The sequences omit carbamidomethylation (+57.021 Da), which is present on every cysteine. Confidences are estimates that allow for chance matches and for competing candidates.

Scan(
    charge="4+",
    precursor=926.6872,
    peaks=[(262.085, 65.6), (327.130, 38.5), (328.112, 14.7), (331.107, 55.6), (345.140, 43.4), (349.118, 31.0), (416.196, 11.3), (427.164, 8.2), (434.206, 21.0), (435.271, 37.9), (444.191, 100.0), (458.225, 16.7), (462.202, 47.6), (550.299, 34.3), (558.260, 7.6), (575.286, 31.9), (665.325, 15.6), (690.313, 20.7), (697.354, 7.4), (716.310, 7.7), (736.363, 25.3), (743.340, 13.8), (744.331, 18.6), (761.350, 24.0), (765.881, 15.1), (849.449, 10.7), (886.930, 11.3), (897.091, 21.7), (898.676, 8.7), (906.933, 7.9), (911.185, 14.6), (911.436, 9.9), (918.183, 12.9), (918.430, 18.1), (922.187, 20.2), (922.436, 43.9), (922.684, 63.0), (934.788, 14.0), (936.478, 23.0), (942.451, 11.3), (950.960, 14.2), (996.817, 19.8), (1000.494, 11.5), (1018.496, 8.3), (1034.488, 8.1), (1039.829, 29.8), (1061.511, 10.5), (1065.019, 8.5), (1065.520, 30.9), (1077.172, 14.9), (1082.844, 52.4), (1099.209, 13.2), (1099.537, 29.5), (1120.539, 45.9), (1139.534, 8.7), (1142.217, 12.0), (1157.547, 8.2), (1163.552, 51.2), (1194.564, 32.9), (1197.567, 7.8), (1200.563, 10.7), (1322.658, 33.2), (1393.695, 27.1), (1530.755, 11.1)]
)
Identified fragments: 327.130 [b3-H2O] | 328.112 [b3-NH3] | 345.140 [b3] | 435.271 [y3] | 458.225 [b4] | 550.299 [y4] | 558.260 [int LEEW] | 665.325 [y5] | 697.354 [y12++] | 716.310 [b6] | 736.363 [y6] | 765.881 [y13++] | 849.449 [y7] | 886.930 [y15++] | 897.091 [y22+++] | 922.187 [parent-H2O++++] | 922.436 [parent-NH3++++] | 922.684 [parent-NH3++++ 13C] | 934.788 [y23+++] | 936.478 [y8] | 942.451 [y16-NH3++] | 950.960 [y16++] | 996.817 [y24+++] | 1000.494 [y17++] | 1039.829 [y25+++] | 1065.019 [y18++] | 1065.520 [y9] | 1082.844 [y26+++] | 1120.539 [y27+++] | 1163.552 [y28+++] | 1194.564 [y10] | 1322.658 [y11] | 1393.695 [y12] | 1530.755 [y13]
Ranking:
#1 NTELEEWLRQEM[Oxidation]EVQNQHAKEESLADDLFR [98%]
PTMs: oxidation on M12 | Monoisotopic mass: 3702.7220 Da | Precursor error: -0.6 ppm | Backbone bonds with an ion: 22 of 29 | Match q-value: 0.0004 | Protein: Nibrin (NBN, O60934) | Position in protein: 716-745 | Measured neutral mass: 3702.720 Da

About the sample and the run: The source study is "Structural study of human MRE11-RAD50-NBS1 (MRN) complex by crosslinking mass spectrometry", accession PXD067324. Sample species: Homo sapiens. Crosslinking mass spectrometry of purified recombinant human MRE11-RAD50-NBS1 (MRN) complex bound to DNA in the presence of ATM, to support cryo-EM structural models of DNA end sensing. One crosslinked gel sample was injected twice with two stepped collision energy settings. Recorded for this sample: material: purified recombinant MRN complex with ATM and DNA; strain: Expi293F (expression host); treatment: BS3 crosslinking with 80 bp dsDNA, ATP and ATM; extract: in-gel trypsin digest. The protein sample was treated with trypsin for digestion. Which instrument? Orbitrap Exploris 480. Where isotope peaks gave a fragment's charge, it was converted to its singly charged m/z.